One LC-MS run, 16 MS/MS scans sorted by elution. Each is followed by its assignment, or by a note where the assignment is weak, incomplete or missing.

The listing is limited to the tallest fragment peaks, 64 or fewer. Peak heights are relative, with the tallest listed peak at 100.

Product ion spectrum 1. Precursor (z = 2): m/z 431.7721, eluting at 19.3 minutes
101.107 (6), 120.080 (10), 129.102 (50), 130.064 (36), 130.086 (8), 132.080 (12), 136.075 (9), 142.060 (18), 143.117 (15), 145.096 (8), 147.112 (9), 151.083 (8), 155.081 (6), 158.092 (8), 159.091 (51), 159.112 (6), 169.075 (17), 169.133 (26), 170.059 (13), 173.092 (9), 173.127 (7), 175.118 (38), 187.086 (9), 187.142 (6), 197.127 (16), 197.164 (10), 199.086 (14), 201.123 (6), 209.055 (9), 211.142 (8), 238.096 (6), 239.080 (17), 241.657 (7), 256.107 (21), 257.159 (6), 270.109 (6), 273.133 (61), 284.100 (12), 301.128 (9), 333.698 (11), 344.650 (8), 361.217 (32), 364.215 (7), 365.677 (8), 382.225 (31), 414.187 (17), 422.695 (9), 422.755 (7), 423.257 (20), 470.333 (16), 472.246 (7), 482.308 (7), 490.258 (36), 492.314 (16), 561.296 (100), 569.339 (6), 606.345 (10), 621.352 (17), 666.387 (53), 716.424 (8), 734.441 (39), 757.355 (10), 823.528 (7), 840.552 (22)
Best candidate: KLEPLIK + a sodium ion in place of a proton (+21.982 Da) (site open)
Certainty: 0.90
Close rivals: none close
Fragment matches:
- a1, 101.107
- y1-H2O, 129.102
- y1-NH3, 130.086
- y1, 147.112
- precursor-NH3++, 423.257
- y4, 470.333
- b4-H2O, 472.246
- b4, 490.258
- y5, 621.352
- b6, 716.424
- y6, 734.441

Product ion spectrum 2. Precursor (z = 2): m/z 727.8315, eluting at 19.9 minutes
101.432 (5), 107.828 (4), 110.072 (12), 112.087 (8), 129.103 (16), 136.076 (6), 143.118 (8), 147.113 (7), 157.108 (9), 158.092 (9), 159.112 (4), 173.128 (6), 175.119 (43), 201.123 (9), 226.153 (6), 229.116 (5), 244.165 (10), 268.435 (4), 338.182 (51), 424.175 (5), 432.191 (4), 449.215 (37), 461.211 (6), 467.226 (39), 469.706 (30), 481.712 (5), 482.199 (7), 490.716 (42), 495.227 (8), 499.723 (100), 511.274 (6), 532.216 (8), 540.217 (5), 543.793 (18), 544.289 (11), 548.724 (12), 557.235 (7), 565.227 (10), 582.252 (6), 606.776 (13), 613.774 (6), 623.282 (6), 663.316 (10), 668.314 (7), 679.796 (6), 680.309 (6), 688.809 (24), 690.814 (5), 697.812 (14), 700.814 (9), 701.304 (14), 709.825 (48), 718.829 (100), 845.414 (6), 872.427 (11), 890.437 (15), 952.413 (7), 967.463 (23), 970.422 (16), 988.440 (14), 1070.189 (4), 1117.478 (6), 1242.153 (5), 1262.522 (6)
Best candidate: EVLDKHIDEYR plus a calcium ion in place of two protons (+37.947 Da), site not determined
Certainty: 0.90
Close rivals: none close
Source protein: Apolipoprotein A-I (APOA1, B5XBH3)
Species: Salmo salar
Fragment matches:
- imm H, 110.072
- imm R-NH3, 112.087
- imm Y, 136.076
- y1-H2O, 157.108
- y1-NH3, 158.092
- y1, 175.119
- a2, 201.123
- b2, 229.116
- y2, 338.182
- y3-H2O, 449.215
- y3, 467.226
- internal LD[+37.9469]KH, 532.216
- y8-NH3++, 548.724
- y8++, 557.235
- y4-NH3, 565.227
- y4, 582.252
- y9++, 613.774
- b5, 623.282
- y10++, 663.316
- precursor-H2O++, 718.829
- b8-H2O, 970.422
- b8, 988.440
- b9, 1117.478
- b10-H2O, 1262.522

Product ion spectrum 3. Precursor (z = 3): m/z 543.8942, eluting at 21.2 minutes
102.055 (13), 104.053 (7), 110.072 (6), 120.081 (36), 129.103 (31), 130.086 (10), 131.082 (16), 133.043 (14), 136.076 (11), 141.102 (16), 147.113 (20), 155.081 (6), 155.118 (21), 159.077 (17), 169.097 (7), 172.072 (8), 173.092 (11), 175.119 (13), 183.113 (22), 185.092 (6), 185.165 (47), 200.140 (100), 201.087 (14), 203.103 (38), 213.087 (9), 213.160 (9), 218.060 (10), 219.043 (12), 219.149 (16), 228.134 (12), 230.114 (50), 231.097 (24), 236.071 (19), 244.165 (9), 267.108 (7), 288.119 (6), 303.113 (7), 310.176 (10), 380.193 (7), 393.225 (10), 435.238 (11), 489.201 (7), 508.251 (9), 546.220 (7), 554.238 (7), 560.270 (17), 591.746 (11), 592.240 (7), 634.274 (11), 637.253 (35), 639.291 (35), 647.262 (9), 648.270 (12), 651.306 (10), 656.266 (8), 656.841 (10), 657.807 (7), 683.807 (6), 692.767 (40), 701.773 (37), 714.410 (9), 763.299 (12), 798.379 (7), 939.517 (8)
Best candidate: NIEGQKENAC[+57.0215]LVC[+57.0215]G with a calcium ion in place of two protons (+37.947 Da); the site is not settled
Certainty: 0.40
Close rivals: none close
Fragment matches:
- imm E, 102.055
- imm C(cam), 133.043
- a2, 200.140
- y2-H2O, 218.060
- b2, 228.134
- y2, 236.071
- y11++, 637.253
- b11++, 648.270
- y12-H2O++, 692.767
- y12++, 701.773

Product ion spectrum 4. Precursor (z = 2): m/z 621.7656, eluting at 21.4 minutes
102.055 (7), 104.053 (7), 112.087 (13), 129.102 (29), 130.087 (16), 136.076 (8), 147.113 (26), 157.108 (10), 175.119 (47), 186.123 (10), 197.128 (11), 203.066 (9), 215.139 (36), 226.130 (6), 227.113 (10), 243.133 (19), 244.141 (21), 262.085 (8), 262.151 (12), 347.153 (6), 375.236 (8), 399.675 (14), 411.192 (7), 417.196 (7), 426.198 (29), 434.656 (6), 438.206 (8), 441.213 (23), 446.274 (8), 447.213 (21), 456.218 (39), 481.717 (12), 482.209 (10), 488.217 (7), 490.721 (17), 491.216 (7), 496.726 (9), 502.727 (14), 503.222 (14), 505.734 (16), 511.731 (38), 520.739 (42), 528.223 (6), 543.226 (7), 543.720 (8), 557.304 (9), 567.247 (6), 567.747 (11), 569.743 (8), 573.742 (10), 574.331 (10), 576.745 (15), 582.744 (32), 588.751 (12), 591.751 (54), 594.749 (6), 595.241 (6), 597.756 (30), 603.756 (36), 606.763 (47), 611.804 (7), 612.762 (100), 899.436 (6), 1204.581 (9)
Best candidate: SDEIGEQALSR, carrying a calcium ion in place of two protons (+37.947 Da) at an undetermined site
Certainty: 0.90
Close rivals: none close
Fragment matches:
- imm E, 102.055
- imm R-NH3, 112.087
- y1-H2O, 157.108
- y1, 175.119
- b2, 203.066
- y2-H2O, 244.141
- y2, 262.151
- y3, 375.236
- y7++, 399.675
- y4, 446.274
- y8-H2O++, 447.213
- y8++, 456.218
- y9-H2O++, 511.731
- y9++, 520.739
- y5-NH3, 557.304
- y10-NH3++, 569.743
- y5, 574.331
- precursor-H2O++, 612.762

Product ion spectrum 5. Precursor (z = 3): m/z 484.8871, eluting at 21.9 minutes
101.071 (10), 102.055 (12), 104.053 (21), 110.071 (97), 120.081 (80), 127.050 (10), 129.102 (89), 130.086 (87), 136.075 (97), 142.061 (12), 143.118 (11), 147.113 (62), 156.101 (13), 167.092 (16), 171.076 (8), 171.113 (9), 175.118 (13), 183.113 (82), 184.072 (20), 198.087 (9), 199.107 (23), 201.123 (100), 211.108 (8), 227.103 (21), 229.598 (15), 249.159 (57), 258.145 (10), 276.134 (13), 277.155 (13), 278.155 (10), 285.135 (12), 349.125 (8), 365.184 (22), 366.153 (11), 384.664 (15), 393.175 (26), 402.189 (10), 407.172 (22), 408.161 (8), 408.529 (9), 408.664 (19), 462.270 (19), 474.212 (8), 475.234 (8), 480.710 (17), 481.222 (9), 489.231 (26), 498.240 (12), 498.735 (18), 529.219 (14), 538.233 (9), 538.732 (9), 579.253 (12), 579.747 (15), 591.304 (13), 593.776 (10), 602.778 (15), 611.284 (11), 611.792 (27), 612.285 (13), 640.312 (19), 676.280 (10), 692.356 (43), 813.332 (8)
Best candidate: GNH[+57.0215]YFHFQSMK
Certainty: 0.60
Close rivals: [+57.0215]-GNHYFHFQSMK (confidence 0.15)
These differ only in where the modification sits.
Fragment matches under the best match:
- imm Q, 101.071
- imm M, 104.053
- imm H, 110.071
- imm F, 120.081
- y1-H2O, 129.102
- y1-NH3, 130.086
- imm Y, 136.075
- y1, 147.113
- internal FQ, 276.134
- y2, 278.155
- internal FH, 285.135
- b3-NH3, 349.125
- y3, 365.184
- b3, 366.153
- b6++, 407.172
- y4-H2O, 475.234
- b7++, 480.710
- b4, 529.219
- b9-H2O++, 579.253
- b9-NH3++, 579.747
- y5, 640.312
- b5, 676.280
- b6, 813.332

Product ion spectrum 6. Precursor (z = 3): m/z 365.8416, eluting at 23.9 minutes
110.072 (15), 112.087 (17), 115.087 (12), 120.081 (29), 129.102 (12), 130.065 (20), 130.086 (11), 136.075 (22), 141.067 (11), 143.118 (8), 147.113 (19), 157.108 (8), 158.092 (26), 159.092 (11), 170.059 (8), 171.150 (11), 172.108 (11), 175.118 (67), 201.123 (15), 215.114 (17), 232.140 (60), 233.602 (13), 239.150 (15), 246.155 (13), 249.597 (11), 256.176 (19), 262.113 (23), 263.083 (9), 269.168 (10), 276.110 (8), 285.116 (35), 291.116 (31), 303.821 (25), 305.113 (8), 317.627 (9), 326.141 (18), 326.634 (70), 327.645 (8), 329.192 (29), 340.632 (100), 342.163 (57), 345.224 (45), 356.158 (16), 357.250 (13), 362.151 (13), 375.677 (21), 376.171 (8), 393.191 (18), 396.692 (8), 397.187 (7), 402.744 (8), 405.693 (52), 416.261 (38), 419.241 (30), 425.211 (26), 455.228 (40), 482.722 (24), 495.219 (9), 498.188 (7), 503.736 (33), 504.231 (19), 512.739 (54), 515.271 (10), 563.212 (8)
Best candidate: ADVVGAEALGR with a calcium ion in place of two protons (+37.947 Da) (unlocalised)
Certainty: 0.90
Close rivals: none close
Fragment matches:
- imm R-NH3, 112.087
- y1-H2O, 157.108
- y1-NH3, 158.092
- y1, 175.118
- y2-NH3, 215.114
- y2, 232.140
- y9+++, 303.821
- y6++, 327.645
- y10+++, 342.163
- y3, 345.224
- y7++, 356.158
- y8-H2O++, 396.692
- y8++, 405.693
- y4, 416.261
- y9++, 455.228
- y10-H2O++, 503.736
- y10-NH3++, 504.231
- y10++, 512.739

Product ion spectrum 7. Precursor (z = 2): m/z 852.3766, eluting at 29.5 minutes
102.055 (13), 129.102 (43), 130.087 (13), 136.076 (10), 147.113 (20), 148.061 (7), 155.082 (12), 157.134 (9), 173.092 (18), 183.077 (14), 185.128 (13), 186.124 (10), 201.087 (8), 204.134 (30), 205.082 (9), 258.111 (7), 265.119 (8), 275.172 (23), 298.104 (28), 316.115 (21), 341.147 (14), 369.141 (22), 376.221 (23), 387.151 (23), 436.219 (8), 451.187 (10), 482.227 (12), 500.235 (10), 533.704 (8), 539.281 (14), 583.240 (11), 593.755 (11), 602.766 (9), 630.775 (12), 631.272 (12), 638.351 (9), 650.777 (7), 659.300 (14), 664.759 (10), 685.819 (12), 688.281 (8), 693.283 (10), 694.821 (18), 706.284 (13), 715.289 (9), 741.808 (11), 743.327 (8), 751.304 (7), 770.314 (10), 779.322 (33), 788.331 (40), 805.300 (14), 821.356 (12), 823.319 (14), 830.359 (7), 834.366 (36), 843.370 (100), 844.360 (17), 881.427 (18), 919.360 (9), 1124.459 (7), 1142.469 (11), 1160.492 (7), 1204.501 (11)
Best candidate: EADAIAVDGGEVYTAGK plus a calcium ion in place of two protons (+37.947 Da), site not determined
Certainty: 0.90
Close rivals: none close
Fragment matches:
- a1, 102.055
- y1-H2O, 129.102
- y1-NH3, 130.087
- imm Y, 136.076
- y1, 147.113
- internal AI-CO, 157.134
- a2, 173.092
- b2-H2O, 183.077
- internal AI, 185.128
- y2-H2O, 186.124
- b2, 201.087
- y2, 204.134
- internal ADA, 258.111
- internal YT, 265.119
- y3, 275.172
- b3-H2O, 298.104
- b3, 316.115
- b4-H2O, 369.141
- y4, 376.221
- b4, 387.151
- b5-H2O, 482.227
- b5, 500.235
- y5, 539.281
- y12-H2O++, 593.755
- y12++, 602.766
- y6, 638.351
- y13++, 659.300
- y14-H2O++, 685.819
- y14++, 694.821
- y15-H2O++, 743.327
- b8-H2O, 805.300
- b8, 823.319
- precursor-H2O++, 843.370
- y9, 881.427
- b10-H2O, 919.360
- y12, 1204.501

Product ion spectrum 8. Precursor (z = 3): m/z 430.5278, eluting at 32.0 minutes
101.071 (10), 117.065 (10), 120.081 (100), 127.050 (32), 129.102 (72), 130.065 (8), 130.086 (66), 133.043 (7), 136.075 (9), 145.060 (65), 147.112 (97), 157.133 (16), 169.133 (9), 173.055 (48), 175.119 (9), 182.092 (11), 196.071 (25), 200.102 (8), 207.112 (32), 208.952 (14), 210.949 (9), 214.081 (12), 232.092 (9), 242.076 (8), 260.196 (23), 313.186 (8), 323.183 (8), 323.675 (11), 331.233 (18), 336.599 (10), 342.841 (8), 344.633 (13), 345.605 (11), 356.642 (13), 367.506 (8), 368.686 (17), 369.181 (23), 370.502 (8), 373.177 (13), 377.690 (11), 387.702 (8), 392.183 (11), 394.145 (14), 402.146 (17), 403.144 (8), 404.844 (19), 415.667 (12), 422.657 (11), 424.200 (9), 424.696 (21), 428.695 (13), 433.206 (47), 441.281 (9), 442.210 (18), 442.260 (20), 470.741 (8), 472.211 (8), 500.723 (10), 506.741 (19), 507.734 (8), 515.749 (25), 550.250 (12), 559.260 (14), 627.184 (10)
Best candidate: DGSFEC[+57.0215]IQAIK with a sodium ion in place of a proton (+21.982 Da) (unlocalised)
Certainty: 0.90
Close rivals: none close
Fragment matches:
- imm Q, 101.071
- imm F, 120.081
- y1-H2O, 129.102
- y1-NH3, 130.086
- imm C(cam), 133.043
- a2, 145.060
- y1, 147.112
- b2, 173.055
- internal QA, 200.102
- a3, 232.092
- b3-H2O, 242.076
- y2, 260.196
- internal IQA, 313.186
- y3, 331.233
- y4-H2O, 441.281
- y4-NH3, 442.260
- y8-H2O++, 506.741
- y8++, 515.749

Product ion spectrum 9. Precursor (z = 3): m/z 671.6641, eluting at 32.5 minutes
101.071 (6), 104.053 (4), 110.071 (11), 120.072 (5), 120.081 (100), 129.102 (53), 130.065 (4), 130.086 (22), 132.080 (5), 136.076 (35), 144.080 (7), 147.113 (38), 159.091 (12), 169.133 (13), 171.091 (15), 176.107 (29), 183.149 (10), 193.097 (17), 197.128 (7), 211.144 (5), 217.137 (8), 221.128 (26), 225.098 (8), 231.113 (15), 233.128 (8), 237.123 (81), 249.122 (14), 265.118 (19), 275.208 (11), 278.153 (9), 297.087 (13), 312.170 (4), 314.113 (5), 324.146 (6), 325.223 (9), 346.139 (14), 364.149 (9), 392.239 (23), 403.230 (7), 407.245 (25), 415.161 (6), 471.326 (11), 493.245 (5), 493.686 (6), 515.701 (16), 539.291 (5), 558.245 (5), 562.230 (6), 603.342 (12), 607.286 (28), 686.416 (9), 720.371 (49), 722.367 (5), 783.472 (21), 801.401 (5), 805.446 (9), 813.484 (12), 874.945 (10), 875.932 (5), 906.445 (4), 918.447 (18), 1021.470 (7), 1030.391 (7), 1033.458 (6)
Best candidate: TYFSHWADLSPGSAPVKK plus a sodium ion in place of a proton (+21.982 Da), site not determined
Certainty: 0.40
Close rivals: none close
Fragment matches:
- imm H, 110.071
- imm F, 120.081
- y1-H2O, 129.102
- y1-NH3, 130.086
- imm Y, 136.076
- y1, 147.113
- imm W, 159.091
- internal PV-CO, 169.133
- internal PV, 197.128
- internal SH, 225.098
- a2, 237.123
- b2, 265.118
- y2, 275.208
- internal HW, 324.146
- internal PVK, 325.223
- y8++, 392.239
- y4, 471.326
- b8++, 515.701
- internal FSHW, 558.245
- y7, 686.416
- y8, 783.472
- y15++, 801.401
- y16++, 874.945
- b8, 1030.391

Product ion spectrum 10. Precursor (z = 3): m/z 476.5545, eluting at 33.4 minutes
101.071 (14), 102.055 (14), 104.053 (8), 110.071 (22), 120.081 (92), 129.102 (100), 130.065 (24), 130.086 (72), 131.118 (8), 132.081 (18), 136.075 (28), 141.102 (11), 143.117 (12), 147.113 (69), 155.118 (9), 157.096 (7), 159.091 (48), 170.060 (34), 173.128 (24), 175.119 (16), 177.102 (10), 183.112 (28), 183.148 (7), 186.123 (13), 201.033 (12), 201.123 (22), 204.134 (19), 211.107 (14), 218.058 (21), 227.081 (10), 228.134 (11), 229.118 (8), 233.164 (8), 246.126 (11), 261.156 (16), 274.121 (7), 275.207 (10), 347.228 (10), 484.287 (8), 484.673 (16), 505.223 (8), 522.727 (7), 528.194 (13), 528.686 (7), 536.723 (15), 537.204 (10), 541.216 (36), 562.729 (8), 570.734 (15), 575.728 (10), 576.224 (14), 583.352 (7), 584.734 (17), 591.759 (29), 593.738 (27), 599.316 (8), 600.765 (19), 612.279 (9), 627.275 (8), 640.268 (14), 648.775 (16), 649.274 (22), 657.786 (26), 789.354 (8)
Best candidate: LNGAEIC[+57.0215]IGDSLK and a calcium ion in place of two protons (+37.947 Da), position not fixed by the fragments
Certainty: 0.40
Close rivals: none close
Fragment matches:
- imm E, 102.055
- y1-H2O, 129.102
- y1-NH3, 130.086
- y1, 147.113
- b2-NH3, 211.107
- b2, 228.134
- y3, 347.228
- y11-H2O++, 591.759
- y11++, 600.765
- y12-H2O++, 648.775
- y12-NH3++, 649.274
- y12++, 657.786

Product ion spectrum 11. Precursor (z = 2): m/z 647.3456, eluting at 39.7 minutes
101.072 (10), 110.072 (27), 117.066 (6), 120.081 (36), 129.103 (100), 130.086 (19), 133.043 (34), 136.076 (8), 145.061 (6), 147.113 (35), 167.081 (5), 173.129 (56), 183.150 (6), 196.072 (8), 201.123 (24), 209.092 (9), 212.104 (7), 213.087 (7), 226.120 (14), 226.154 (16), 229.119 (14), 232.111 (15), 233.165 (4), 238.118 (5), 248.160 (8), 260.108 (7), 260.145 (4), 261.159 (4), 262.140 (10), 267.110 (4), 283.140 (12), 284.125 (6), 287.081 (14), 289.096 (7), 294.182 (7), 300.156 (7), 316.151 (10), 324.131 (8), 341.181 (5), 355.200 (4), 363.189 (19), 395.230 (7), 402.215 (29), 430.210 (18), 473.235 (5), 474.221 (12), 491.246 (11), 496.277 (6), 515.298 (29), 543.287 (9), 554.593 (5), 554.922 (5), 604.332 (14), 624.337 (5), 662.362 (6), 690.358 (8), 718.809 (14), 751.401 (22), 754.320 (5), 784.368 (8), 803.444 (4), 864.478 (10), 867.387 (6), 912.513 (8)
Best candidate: KN[-17.0265]GFLFIQTDK
Certainty: 0.75
Close rivals: none close
Fragment matches:
- imm Q, 101.072
- imm F, 120.081
- y1-H2O, 129.103
- y1-NH3, 130.086
- y1, 147.113
- b2-NH3, 209.092
- b2, 226.120
- y2, 262.140
- b3, 283.140
- y3, 363.189
- a4, 402.215
- b4, 430.210
- y4-H2O, 473.235
- y4-NH3, 474.221
- y4, 491.246
- a5, 515.298
- b5, 543.287
- y5, 604.332
- a6, 662.362
- b6, 690.358
- y6, 751.401
- b7, 803.444
- y7, 864.478

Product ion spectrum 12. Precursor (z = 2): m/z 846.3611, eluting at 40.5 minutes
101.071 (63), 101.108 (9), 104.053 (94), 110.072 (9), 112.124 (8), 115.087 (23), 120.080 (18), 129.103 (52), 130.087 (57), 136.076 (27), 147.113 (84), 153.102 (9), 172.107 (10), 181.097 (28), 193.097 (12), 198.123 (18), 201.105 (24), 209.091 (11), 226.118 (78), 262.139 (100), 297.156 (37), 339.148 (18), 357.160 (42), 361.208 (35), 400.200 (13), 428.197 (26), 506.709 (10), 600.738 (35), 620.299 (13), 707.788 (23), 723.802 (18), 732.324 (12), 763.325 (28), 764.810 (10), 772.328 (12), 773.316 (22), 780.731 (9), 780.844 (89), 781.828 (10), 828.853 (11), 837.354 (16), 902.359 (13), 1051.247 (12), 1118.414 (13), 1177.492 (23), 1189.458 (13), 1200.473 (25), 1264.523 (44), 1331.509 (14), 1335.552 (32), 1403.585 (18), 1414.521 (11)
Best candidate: MPQASFQEMAGMVDK with a sodium ion in place of a proton (+21.982 Da) (unlocalised)
Certainty: 0.90
Close rivals: none close
Source protein: Albumin 2 (alb2, Q03156)
Species: Salmo salar
Fragment matches:
- imm Q, 101.071
- imm K, 101.108
- imm M, 104.053
- imm F, 120.080
- y1-H2O, 129.103
- y1-NH3, 130.087
- y1, 147.113
- internal PQ-CO, 198.123
- a2, 201.105
- internal PQ, 226.118
- y2, 262.139
- internal PQA, 297.156
- b3-H2O, 339.148
- b3, 357.160
- y3, 361.208
- a4, 400.200
- b4, 428.197
- y9-H2O++, 506.709
- y6, 620.299
- y13-NH3++, 723.802
- y13++, 732.324
- y14-NH3++, 772.328
- b7-NH3, 773.316
- y14++, 780.844
- precursor-H2O++, 837.354
- y8, 902.359
- y10, 1177.492
- b11, 1200.473
- y11, 1264.523
- b12, 1331.509
- y12, 1335.552

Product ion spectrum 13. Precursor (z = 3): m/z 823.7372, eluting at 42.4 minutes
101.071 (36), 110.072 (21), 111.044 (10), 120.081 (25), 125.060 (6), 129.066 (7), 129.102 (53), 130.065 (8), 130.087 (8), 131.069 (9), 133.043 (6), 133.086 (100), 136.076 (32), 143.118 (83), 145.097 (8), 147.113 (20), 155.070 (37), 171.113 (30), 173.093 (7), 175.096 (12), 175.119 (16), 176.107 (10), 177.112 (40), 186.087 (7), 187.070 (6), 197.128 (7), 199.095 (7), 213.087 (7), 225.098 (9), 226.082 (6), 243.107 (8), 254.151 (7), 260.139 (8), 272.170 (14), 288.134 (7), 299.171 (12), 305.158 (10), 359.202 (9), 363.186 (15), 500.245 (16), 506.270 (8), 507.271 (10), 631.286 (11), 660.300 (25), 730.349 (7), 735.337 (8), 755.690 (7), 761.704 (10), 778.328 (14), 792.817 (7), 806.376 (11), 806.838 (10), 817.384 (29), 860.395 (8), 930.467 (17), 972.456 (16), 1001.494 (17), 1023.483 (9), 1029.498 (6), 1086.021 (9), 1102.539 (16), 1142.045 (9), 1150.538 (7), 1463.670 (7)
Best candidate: AVQNLDDIKNAYTALSVMHSEK with a sodium ion in place of a proton (+21.982 Da) (unlocalised)
Certainty: 0.90
Close rivals: none close
Fragment matches:
- imm Q, 101.071
- imm H, 110.072
- y1-H2O, 129.102
- y1-NH3, 130.087
- imm Y, 136.076
- a2, 143.118
- y1, 147.113
- b2, 171.113
- y3-H2O++, 173.093
- b3, 299.171
- y3, 363.186
- y4, 500.245
- y5, 631.286
- y6, 730.349
- b7, 778.328
- y7, 817.384
- y8, 930.467
- y17++, 972.456
- y9, 1001.494
- y19++, 1086.021
- y10, 1102.539

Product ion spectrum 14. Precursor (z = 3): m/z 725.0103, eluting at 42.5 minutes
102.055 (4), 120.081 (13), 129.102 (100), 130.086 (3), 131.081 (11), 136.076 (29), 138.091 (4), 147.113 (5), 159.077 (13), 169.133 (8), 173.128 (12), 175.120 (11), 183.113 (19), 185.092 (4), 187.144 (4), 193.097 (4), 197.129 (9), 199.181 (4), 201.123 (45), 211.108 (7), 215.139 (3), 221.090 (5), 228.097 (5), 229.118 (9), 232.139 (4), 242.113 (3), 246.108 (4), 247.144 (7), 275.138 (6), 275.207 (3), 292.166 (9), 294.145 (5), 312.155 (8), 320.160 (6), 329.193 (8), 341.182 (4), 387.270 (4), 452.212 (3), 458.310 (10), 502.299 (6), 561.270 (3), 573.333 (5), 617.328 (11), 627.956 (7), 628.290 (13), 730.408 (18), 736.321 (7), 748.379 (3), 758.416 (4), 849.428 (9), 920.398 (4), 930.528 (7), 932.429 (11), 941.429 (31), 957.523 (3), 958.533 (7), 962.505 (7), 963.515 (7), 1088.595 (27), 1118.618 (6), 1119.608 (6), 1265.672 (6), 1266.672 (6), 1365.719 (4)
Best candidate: YKPVVDKDLDEMEDILGR with a calcium ion in place of two protons (+37.947 Da) (unlocalised)
Certainty: 0.40
Close rivals: none close
Fragment matches:
- imm E, 102.055
- imm Y, 136.076
- y1, 175.120
- y2, 232.139
- b2-NH3, 275.138
- b2, 292.166
- y4, 458.310
- y5, 573.333
- y16+++, 627.956
- y16+++ isotope, 628.290
- b12++, 736.321
- y16-H2O++, 932.429
- y16++, 941.429

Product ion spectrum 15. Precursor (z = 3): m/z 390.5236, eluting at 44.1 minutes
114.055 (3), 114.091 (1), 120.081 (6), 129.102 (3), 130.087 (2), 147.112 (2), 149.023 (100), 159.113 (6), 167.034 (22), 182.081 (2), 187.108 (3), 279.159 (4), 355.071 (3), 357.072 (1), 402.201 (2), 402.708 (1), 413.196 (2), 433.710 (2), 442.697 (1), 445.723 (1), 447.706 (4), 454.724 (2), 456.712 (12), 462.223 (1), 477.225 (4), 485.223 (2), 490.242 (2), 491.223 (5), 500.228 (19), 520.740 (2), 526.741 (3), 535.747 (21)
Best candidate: VTLDPMKAEK with a calcium ion in place of two protons (+37.947 Da) (unlocalised)
Certainty: 0.40
Close rivals: ISDSMRADFK (confidence 0.05)
More than one sequence is compatible with the scan.
Fragment matches under the best match:
- y1-H2O, 129.102
- y1-NH3, 130.087
- y1, 147.112
- b8++, 447.706
- y8++, 485.223
- y9-H2O++, 526.741
- y9++, 535.747

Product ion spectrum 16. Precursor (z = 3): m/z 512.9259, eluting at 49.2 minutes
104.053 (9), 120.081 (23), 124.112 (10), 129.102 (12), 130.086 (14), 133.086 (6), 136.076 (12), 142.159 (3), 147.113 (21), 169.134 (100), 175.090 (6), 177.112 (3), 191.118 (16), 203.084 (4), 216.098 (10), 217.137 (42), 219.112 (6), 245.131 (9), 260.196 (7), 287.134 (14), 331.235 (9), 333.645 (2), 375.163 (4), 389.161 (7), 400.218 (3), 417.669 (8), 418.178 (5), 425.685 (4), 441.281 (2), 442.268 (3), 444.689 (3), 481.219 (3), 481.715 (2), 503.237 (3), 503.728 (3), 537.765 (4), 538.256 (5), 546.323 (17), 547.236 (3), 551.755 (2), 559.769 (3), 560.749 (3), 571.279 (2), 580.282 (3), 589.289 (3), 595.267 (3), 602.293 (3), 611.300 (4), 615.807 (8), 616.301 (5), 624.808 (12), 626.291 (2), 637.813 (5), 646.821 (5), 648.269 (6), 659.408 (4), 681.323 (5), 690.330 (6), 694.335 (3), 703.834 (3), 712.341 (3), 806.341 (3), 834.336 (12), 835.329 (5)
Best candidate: LMAFYETISQAIK + a sodium ion in place of a proton (+21.982 Da) (site open)
Certainty: 0.90
Close rivals: none close
Source protein: Apolipoprotein A-I (APOA1, B5XBH3)
Species: Salmo salar
Fragment matches:
- imm M, 104.053
- imm F, 120.081
- y1-H2O, 129.102
- y1-NH3, 130.086
- imm Y, 136.076
- y1, 147.113
- a2, 217.137
- b2, 245.131
- y2, 260.196
- internal SQA, 287.134
- y3, 331.235
- internal ISQA, 400.218
- y4-H2O, 441.281
- y4-NH3, 442.268
- y5, 546.323
- y10-H2O++, 602.293
- y10++, 611.300
- b5, 626.291
- y11-H2O++, 637.813
- y11++, 646.821
- y6, 659.408
- y12-NH3++, 703.834
- y12++, 712.341

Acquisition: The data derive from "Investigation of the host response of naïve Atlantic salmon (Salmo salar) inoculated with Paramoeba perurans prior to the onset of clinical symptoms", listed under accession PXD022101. Sample origin: Salmo salar. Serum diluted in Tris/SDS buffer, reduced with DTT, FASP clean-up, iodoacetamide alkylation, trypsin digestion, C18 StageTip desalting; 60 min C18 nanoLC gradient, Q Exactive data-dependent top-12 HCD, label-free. Recorded for this sample: material: blood serum. Digestion enzyme: trypsin. The spectra come from Q Exactive, and fragmentation was by HCD.